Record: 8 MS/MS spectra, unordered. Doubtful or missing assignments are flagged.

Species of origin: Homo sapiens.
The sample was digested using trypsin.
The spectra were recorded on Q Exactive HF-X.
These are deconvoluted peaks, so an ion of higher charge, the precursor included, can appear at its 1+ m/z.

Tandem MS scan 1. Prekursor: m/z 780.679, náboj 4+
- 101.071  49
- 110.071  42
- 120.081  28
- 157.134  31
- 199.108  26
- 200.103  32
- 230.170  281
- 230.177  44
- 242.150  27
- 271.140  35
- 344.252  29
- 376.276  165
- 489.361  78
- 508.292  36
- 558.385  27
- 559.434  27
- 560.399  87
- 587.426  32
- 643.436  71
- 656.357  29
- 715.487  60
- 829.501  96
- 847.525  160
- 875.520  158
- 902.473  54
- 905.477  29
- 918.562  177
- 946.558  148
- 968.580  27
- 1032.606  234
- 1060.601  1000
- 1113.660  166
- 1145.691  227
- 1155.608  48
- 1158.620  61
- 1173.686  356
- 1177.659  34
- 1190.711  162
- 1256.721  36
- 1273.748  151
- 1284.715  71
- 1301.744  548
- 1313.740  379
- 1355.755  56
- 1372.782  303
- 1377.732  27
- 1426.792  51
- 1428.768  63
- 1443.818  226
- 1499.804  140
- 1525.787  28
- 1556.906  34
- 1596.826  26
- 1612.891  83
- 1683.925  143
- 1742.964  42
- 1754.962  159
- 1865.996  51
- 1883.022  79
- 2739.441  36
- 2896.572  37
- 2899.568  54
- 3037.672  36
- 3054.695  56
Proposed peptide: (+229.16)-K(+229.16)QC(+57.02)ANLQAAIADAEQRGEM(+15.99)ALK(+229.16) 0.99
Formula: C123[13C]12H230N35[15N]3O41S2
Share of listed intensity explained: 86%
Peak assignments: 376.276 is y1; 489.361 is y2; 560.399 is y3; 1177.659 is y8; 1377.732 is y10; 587.426 is b1; 715.487 is b2; 875.520 is b3; 946.558 is b4; 1060.601 is b5; 1173.686 is b6; 1301.744 is b7; 1372.782 is b8; 1443.818 is b9; 1556.906 is b10; 1742.964 is b12; 643.436 is y4-CH4SO; 829.501 is y6-CH4SO; 1113.660 is y8-CH4SO; 1313.740 is y10-CH4SO; 1428.768 is y11-CH4SO; 1499.804 is y12-CH4SO; 1612.891 is y13-CH4SO; 1683.925 is y14-CH4SO; 1754.962 is y15-CH4SO; 1883.022 is y16-CH4SO; 1284.715 is b7-NH3; 1355.755 is b8-NH3; 1426.792 is b9-NH3; 559.434 is a1; 847.525 is a3; 918.562 is a4; 1032.606 is a5; 1145.691 is a6; 1273.748 is a7; 200.103 is internal QA; 242.150 is internal LQ; 271.140 is internal QAA; 101.071 is immonium Q; 230.170 is intact tag

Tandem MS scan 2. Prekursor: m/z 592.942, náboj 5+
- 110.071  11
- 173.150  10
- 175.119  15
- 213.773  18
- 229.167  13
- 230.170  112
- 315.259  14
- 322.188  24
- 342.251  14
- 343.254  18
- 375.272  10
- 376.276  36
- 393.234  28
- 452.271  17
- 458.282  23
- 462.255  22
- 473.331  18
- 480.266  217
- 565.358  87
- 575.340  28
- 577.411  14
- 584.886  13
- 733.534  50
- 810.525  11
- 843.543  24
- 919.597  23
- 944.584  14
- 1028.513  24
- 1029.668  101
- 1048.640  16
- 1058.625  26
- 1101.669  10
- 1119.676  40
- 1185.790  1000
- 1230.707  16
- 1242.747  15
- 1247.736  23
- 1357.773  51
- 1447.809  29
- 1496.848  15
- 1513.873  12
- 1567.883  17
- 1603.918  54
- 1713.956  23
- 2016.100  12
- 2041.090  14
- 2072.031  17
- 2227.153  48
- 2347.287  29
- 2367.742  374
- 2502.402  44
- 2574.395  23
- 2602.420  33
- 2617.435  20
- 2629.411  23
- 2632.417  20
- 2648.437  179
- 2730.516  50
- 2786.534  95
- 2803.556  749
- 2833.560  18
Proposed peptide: (+229.16)-LDK(+229.16)ENAIDRAEQAEADK(+229.16)K(+229.16) 0.75 / (+229.16)-LDK(+229.16)ENALDRAEQAEADK(+229.16)K(+229.16) 0.15
Leucine and isoleucine cannot be told apart here.
Peak assignments (best match): 376.276 is y1; 733.534 is y2; 919.597 is y4; 1048.640 is y5; 1119.676 is y6; 1247.736 is y7; 1447.809 is y9; 1603.918 is y10; 343.254 is b1; 458.282 is b2; 944.584 is b4; 1058.625 is b5; 1242.747 is b7; 1357.773 is b8; 1513.873 is b9; 1713.956 is b11; 1101.669 is y6-H2O; 1230.707 is y7-NH3; 1496.848 is b9-NH3; 1567.883 is b10-NH3; 315.259 is a1; 230.170 is intact tag

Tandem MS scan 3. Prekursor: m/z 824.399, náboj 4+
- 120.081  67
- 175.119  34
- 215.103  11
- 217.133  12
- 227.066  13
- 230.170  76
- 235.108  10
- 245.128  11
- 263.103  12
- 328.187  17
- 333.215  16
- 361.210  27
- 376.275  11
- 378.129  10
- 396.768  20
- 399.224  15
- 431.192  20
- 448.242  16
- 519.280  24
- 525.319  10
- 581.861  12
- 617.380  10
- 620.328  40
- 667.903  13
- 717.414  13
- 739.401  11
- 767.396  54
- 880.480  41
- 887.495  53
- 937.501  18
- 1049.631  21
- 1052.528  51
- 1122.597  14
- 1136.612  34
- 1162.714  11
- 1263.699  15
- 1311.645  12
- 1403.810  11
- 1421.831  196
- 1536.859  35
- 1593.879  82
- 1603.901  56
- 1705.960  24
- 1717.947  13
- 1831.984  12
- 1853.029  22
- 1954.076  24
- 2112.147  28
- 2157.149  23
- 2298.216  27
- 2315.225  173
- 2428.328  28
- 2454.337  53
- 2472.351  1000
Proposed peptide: (+42.01)-SDFDSNPFADPDLNNPFK(+229.16)DPSVTQVTR 0.90
Formula: C142[13C]4H217N36[15N]O50
Share of listed intensity explained: 13%
Peak assignments: 175.119 is y1; 887.495 is y8; 1603.901 is y12; 1717.947 is y13; 1831.984 is y14; 2157.149 is y17; 227.066 is b2-H2O; 120.081 is immonium F; 230.170 is intact tag

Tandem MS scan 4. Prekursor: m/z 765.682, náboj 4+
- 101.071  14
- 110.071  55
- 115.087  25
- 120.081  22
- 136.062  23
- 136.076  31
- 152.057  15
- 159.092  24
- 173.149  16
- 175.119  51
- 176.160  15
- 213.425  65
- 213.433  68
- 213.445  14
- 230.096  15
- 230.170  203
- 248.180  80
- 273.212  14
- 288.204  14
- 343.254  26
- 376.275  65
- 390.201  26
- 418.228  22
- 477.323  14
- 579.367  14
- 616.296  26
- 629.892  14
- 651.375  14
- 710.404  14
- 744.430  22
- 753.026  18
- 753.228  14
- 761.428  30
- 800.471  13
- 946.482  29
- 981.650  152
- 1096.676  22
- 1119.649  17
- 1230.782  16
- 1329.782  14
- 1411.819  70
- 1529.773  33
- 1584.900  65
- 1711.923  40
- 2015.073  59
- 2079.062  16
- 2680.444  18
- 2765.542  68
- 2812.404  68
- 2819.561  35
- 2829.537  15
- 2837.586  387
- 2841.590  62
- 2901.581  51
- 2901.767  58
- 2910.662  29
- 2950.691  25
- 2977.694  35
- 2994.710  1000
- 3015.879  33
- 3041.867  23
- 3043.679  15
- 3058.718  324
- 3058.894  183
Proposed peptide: (+229.16)-LQSELK(+229.16)TM(+15.99)QDSVEDFK(+229.16)TK(+229.16) 0.90
Formula: C123[13C]16H231N27[15N]4O42S
Share of listed intensity explained: 20%
Peak assignments: 376.275 is y1; 477.323 is y2; 981.650 is y4; 1096.676 is y5; 1411.819 is y8; 343.254 is b1; 800.471 is b5; 579.367 is b6++; 629.892 is b7++; 2079.062 is b14; 1584.900 is b10-CH4SO; 2015.073 is b14-CH4SO; 761.428 is prec-NH3++++; 101.071 is immonium Q; 120.081 is immonium F; 230.170 is intact tag

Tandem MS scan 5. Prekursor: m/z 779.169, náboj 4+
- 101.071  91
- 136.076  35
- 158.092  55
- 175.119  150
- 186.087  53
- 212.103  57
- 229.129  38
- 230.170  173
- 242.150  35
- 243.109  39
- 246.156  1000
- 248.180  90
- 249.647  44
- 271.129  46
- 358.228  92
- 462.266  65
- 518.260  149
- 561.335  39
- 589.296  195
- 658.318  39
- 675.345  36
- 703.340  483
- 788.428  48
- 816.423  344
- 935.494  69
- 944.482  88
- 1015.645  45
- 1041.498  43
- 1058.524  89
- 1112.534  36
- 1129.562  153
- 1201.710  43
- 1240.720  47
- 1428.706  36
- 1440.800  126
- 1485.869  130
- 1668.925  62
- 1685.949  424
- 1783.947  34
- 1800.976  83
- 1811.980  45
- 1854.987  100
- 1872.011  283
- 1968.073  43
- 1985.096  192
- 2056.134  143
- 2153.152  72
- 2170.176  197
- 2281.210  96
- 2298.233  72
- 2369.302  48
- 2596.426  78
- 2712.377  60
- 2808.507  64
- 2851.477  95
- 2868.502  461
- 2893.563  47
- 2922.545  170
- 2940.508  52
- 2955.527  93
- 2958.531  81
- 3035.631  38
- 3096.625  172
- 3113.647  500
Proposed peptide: (+229.16)-QC(+57.02)ANLQNAIADAEQRGELALK(+229.16)DAR 0.99
Formula: C124[13C]8H223N39[15N]2O43S
Share of listed intensity explained: 80%
Peak assignments: 175.119 is y1; 246.156 is y2; 1015.645 is y7; 1201.710 is y9; 1485.869 is y11; 1685.949 is y13; 1800.976 is y14; 1872.011 is y15; 1985.096 is y16; 2056.134 is y17; 2170.176 is y18; 2298.233 is y19; 358.228 is b1; 518.260 is b2; 589.296 is b3; 703.340 is b4; 816.423 is b5; 944.482 is b6; 1058.524 is b7; 1129.562 is b8; 1428.706 is b11; 2868.502 is b22; 158.092 is y1-NH3; 229.129 is y2-NH3; 1668.925 is y13-NH3; 1783.947 is y14-NH3; 1854.987 is y15-NH3; 1968.073 is y16-NH3; 2153.152 is y18-NH3; 2281.210 is y19-NH3; 1041.498 is b7-NH3; 1112.534 is b8-NH3; 2851.477 is b22-NH3; 675.345 is a4; 788.428 is a5; 3113.647 is prec; 186.087 is internal AN; 242.150 is internal LQ; 243.109 is internal QN; 101.071 is immonium Q; 230.170 is intact tag

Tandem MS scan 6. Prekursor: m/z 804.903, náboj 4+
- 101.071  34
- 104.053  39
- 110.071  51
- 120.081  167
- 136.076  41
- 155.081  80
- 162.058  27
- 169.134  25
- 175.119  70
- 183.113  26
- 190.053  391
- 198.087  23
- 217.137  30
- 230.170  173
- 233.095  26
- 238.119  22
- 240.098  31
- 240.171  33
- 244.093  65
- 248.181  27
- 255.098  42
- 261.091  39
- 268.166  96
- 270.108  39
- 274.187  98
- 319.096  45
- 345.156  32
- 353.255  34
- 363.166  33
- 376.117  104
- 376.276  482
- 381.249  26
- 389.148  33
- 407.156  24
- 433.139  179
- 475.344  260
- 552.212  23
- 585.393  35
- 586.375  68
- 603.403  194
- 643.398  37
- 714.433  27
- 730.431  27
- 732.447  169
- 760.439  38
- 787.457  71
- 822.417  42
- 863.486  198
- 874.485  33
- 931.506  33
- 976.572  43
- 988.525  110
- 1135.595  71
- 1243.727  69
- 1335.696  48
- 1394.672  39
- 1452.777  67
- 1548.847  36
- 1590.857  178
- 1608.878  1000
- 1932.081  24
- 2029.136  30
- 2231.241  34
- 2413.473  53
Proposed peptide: (+42.01)-M(+15.99)EGGFGSDFGGSGSGK(+229.16)LDPGLIMEQVK(+229.16) 0.90
Formula: C134[13C]8H224N32[15N]2O46S2
Share of listed intensity explained: 56%
Peak assignments: 376.276 is y1; 475.344 is y2; 603.403 is y3; 732.447 is y4; 863.486 is y5; 976.572 is y6; 1243.727 is y9; 2231.241 is y18; 190.053 is b1; 319.096 is b2; 376.117 is b3; 433.139 is b4; 585.393 is y3-H2O; 586.375 is y3-NH3; 714.433 is y4-H2O; 255.098 is b2-CH4SO; 162.058 is a1; 155.081 is internal PG; 233.095 is internal ME-CO; 244.093 is internal EGG; 261.091 is internal ME; 268.166 is internal PGL; 270.108 is internal DPG; 381.249 is internal PGLI; 389.148 is internal MEQ; 407.156 is internal FGSD; 643.398 is internal GK(+229.16)LD; 101.071 is immonium Q; 104.053 is immonium M; 120.081 is immonium F; 230.170 is intact tag

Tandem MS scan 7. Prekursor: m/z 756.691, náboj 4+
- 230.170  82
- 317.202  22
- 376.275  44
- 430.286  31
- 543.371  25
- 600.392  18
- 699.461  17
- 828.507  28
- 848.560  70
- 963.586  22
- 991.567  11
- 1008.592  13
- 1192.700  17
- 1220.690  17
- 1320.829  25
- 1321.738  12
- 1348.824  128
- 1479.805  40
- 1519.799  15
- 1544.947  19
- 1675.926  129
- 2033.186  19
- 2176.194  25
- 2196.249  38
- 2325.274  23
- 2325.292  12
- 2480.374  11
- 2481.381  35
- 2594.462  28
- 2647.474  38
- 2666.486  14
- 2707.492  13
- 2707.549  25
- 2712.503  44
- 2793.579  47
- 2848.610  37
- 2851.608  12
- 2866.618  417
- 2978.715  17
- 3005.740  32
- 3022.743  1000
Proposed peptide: (+229.16)-SLIGVEYK(+229.16)PVSATGAEDK(+229.16)DK(+229.16) 0.99
Formula: C124[13C]16H231N27[15N]4O41
Share of listed intensity explained: 35%
Peak assignments: 376.275 is y1; 848.560 is y3; 963.586 is y4; 1220.690 is y7; 1321.738 is y8; 1479.805 is y10; 1675.926 is y12; 2033.186 is y13; 2196.249 is y14; 2325.292 is y15; 2481.381 is y17; 2594.462 is y18; 2707.549 is y19; 317.202 is b1; 430.286 is b2; 543.371 is b3; 600.392 is b4; 699.461 is b5; 828.507 is b6; 991.567 is b7; 1348.824 is b8; 1544.947 is b10; 2176.194 is b17; 1008.592 is y13-NH3++; 1320.829 is a8; 230.170 is intact tag

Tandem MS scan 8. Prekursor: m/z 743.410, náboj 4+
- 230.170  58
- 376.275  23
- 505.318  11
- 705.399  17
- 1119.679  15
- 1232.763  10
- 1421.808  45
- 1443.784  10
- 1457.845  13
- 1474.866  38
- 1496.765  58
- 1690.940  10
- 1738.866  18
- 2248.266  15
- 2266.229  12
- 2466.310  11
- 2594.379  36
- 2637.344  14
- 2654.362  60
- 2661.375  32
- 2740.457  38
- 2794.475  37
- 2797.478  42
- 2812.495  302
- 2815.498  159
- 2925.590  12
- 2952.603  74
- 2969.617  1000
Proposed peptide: (+229.16)-FSEENSK(+229.16)TDQNLGK(+229.16)AEEK(+229.16) 0.90
Formula: C117[13C]16H216N28[15N]4O43
Share of listed intensity explained: 15%
Peak assignments: 376.275 is y1; 505.318 is y2; 705.399 is y4; 1119.679 is y6; 1232.763 is y7; 1474.866 is y9; 1690.940 is y11; 2594.379 is y17; 1496.765 is b9; 1738.866 is b11; 2266.229 is b14; 2466.310 is b16; 1457.845 is y9-NH3; 230.170 is intact tag